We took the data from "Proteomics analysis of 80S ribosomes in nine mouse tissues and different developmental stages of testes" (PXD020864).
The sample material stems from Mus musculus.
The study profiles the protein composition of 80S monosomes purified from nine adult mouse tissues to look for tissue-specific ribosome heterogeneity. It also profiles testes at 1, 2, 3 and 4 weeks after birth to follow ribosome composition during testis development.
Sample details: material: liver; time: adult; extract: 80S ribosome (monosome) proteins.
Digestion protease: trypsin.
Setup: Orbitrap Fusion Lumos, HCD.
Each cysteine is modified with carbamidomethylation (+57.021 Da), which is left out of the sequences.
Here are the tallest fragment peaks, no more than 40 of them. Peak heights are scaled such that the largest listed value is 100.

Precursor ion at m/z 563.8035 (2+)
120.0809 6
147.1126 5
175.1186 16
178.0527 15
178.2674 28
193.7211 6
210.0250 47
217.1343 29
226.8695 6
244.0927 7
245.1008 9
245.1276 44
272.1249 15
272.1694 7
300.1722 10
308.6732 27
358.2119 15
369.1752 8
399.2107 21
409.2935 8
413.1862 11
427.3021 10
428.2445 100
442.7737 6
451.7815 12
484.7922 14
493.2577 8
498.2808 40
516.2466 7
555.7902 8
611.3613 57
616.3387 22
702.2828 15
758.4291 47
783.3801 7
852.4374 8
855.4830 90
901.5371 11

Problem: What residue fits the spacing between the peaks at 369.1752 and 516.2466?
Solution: Gap: 147.0714 | Match: phenylalanine (F) | Residue mass: 147.0684

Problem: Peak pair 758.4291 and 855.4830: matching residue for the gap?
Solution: The spacing of 97.0539 matches proline (P), whose residue mass is 97.0528.

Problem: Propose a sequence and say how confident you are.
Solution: (carb)-DLPFIVSHR
Reliability: probable

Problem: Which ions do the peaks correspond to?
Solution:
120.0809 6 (imm. F)
147.1126 5 (unassigned)
175.1186 16 (y1)
178.0527 15 (unassigned)
178.2674 28 (unassigned)
193.7211 6 (unassigned)
210.0250 47 (unassigned)
217.1343 29 (internal PF-CO)
226.8695 6 (unassigned)
244.0927 7 (unassigned)
245.1008 9 (unassigned)
245.1276 44 (internal PF)
272.1249 15 (b2)
272.1694 7 (unassigned)
300.1722 10 (unassigned)
308.6732 27 (unassigned)
358.2119 15 (internal LPF)
369.1752 8 (b3)
399.2107 21 (y3)
409.2935 8 (unassigned)
413.1862 11 (unassigned)
427.3021 10 (unassigned)
428.2445 100 (y7++)
442.7737 6 (unassigned)
451.7815 12 (unassigned)
484.7922 14 (y8++)
493.2577 8 (unassigned)
498.2808 40 (y4)
516.2466 7 (b4)
555.7902 8 (unassigned)
611.3613 57 (y5)
616.3387 22 (unassigned)
702.2828 15 (unassigned)
758.4291 47 (y6)
783.3801 7 (unassigned)
852.4374 8 (unassigned)
855.4830 90 (y7)
901.5371 11 (unassigned)

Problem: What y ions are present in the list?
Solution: y1, y3, y4, y5, y6, y7 and y8.

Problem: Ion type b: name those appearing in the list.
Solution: b2, b3 and b4.

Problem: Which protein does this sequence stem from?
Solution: Tripeptidyl-peptidase 2 (Tpp2, Q64514), residues 905 to 913.

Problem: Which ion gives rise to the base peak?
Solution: That's y7++ at m/z 428.2445, in other words the last 7 residues (PFIVSHR), charge 2+.